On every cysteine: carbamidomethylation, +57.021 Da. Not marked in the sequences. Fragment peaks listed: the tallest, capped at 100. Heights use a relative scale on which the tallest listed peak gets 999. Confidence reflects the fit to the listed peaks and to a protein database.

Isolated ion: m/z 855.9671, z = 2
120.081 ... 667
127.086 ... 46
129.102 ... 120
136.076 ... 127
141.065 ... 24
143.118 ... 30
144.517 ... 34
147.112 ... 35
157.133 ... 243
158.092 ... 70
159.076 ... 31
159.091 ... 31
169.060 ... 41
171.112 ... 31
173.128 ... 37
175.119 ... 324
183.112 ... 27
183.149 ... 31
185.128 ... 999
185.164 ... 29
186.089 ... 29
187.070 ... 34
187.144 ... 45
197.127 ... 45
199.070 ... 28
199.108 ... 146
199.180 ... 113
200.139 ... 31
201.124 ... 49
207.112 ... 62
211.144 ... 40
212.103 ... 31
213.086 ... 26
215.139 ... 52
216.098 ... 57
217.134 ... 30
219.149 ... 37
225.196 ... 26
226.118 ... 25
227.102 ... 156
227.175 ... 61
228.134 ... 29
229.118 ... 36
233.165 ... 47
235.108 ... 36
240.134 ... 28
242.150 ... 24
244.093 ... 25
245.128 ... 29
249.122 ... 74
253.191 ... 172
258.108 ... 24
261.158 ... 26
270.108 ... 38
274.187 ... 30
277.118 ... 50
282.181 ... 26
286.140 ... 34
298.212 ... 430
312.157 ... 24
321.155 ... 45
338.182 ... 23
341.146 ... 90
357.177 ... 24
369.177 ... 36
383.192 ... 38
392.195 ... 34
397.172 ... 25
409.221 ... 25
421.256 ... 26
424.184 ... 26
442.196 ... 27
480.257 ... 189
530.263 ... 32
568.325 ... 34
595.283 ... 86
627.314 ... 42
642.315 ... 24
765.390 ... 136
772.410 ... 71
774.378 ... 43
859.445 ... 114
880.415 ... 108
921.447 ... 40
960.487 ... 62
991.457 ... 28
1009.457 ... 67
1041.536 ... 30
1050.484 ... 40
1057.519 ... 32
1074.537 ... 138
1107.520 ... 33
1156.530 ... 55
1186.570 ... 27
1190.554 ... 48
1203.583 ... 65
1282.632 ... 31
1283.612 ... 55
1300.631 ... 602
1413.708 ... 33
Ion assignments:
- y1 +R, 175.119
- y2 +V, 274.187
- y3 +F, 421.256
- y4 +F, 568.325
- y6 +GF, 772.410
- y7 +S, 859.445
- y8 +T, 960.487
- y9 +N, 1074.537
- y10 +E, 1203.583
- y11 +P, 1300.631
- y12 +L, 1413.708
- b2 +LA, 185.128
- b3 +L, 298.212
- y1-NH3, 158.092
- y9-NH3, 1057.519
- y11-H2O, 1282.632
- y11-NH3, 1283.612
- a2, 157.133
- internal LP-CO, 183.149
- internal PE-CO, 199.108
- internal LL-CO, 199.180
- internal LP, 211.144
- internal NT, 216.098
- internal PE, 227.102
- internal LL, 227.175
- internal EN, 244.093
- internal PEN, 341.146
- internal PENT, 442.196
- immonium F, 120.081
Sequence: LALLPENTSGFFFVR - 99%
Elemental formula: C82H123N19O21
Mass error: +3.2 ppm
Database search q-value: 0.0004
Precursor neutral mass: 1709.920 Da
Order taken from the database: L1-A2, G10-F11

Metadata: Cleavage enzyme: trypsin. Fragmentation mode: HCD.